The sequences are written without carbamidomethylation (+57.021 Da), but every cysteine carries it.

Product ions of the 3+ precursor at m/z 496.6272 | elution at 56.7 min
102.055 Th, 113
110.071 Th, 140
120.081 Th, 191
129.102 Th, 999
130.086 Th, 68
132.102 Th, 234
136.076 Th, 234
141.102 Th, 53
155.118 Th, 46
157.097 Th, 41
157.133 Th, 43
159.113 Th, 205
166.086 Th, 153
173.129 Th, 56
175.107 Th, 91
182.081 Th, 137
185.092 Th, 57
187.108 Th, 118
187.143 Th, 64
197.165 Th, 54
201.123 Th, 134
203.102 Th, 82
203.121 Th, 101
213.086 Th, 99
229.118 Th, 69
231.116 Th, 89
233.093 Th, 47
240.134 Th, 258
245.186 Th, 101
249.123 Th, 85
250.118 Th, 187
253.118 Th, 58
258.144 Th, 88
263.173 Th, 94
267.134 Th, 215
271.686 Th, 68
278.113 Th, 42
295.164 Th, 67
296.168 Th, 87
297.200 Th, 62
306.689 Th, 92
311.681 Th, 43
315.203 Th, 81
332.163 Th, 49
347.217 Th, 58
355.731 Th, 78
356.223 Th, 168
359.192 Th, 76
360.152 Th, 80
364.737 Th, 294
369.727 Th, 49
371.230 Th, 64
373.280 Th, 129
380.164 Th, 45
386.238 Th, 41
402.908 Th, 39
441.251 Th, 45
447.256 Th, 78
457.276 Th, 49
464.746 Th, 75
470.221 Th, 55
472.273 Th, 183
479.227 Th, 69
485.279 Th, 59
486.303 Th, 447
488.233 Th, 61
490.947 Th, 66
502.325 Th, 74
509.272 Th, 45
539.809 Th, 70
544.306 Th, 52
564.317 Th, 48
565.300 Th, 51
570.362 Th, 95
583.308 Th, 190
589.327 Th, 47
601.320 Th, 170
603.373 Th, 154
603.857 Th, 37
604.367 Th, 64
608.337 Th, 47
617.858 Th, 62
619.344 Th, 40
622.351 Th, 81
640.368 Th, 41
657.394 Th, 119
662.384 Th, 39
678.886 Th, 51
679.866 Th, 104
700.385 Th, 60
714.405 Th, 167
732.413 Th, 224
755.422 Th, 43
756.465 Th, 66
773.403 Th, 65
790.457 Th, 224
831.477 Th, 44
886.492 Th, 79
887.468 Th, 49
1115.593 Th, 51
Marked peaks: y1 = 132.102, y2 = 245.186, y3 = 373.280, y3 2+ = 187.143, y4 = 502.325, y5 = 603.373, y6 = 732.413, y7 = 831.477, b2 = 258.144, b3 = 386.238, b4 = 457.276, b5 = 570.362, b6 = 657.394, b7 = 756.465, b10 = 1115.593, b11 2+ = 622.351, b12 2+ = 678.886, y6-H2O = 714.405, b2-H2O = 240.134, b6-NH3 = 640.368, b7-H2O 2+ = 369.727, p-NH3 3+ = 490.947, int TEK = 359.192, int EKL = 371.230, int TEKL = 472.273, int ETEK = 488.233, E immonium = 102.055
Putative peptide: KEKALSVETEKLL
ID confidence: confident, 99%
Mods: none
Formula: C66H118N16O22
Calculated monoisotopic mass: 1486.8607 Da
Precursor error: -0.6 ppm
Intensity explained: 26%
Backbone bonds with an ion: 11 of 12
Protein: RNA-binding protein RO60 (RO60, P10155)
Measured neutral mass: 1486.860 Da
Order not shown by the fragments: K1-E2

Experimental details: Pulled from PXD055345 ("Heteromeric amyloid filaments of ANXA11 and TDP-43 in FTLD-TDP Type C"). The sample originates from Homo sapiens. The proteins underwent chymotrypsin digestion. Mass spectrometer: Q Exactive Plus. Fragmentation method: HCD.